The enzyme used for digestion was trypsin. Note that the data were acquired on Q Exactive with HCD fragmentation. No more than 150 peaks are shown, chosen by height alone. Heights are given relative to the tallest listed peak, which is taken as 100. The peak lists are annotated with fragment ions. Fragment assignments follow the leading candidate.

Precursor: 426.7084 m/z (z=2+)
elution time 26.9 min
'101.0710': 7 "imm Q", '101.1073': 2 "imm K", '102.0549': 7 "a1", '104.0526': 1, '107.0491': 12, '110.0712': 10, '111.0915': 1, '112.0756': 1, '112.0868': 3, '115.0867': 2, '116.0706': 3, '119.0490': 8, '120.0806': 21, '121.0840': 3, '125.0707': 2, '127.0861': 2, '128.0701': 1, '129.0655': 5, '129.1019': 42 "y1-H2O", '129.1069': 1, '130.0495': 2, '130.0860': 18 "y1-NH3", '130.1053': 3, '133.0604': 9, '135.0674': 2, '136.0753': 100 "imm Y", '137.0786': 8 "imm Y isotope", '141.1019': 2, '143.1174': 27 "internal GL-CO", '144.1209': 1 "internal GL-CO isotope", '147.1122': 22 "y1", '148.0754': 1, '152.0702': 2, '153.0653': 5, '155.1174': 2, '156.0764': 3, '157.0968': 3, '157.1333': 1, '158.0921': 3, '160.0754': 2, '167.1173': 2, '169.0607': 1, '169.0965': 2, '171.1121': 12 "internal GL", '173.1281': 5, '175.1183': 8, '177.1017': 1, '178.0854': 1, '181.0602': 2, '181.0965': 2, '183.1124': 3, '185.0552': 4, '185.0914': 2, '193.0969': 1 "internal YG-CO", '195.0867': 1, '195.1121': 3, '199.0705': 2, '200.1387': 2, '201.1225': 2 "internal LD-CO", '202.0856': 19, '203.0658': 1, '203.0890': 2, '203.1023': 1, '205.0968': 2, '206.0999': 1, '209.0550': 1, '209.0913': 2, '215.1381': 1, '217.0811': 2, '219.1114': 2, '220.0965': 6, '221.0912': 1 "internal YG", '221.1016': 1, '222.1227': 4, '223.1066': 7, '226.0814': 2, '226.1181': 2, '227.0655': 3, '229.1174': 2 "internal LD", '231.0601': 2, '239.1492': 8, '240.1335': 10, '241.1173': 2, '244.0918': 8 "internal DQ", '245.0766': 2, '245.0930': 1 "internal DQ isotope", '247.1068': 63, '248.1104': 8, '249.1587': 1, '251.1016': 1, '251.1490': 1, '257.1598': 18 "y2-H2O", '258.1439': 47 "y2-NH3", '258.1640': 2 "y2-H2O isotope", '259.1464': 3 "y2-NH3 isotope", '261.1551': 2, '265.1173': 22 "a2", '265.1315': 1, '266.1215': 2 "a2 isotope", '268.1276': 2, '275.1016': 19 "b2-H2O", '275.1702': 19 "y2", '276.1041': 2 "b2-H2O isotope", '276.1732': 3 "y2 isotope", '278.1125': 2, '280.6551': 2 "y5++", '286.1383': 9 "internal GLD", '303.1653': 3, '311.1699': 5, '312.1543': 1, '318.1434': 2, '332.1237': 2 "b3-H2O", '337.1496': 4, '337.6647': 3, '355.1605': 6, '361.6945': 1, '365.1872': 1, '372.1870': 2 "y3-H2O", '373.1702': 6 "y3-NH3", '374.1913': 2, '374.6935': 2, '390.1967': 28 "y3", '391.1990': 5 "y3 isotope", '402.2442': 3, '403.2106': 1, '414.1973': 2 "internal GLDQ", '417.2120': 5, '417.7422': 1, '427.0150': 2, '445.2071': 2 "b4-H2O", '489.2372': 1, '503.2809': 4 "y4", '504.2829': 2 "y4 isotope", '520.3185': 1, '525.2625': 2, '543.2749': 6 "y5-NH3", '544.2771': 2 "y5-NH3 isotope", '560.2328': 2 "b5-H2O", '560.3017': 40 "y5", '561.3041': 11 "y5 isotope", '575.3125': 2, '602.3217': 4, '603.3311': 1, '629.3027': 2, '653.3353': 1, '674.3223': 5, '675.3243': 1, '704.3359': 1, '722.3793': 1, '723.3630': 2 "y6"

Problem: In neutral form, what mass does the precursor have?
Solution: 851.402 Da, the result of (m/z minus 1.00728) times 2.

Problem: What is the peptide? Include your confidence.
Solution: EYGLDQK
Confidence: 0.99

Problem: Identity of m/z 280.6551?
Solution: Ion: y5++. m/z: 280.6551. Corresponds to the last 5 residues (GLDQK), charge 2+.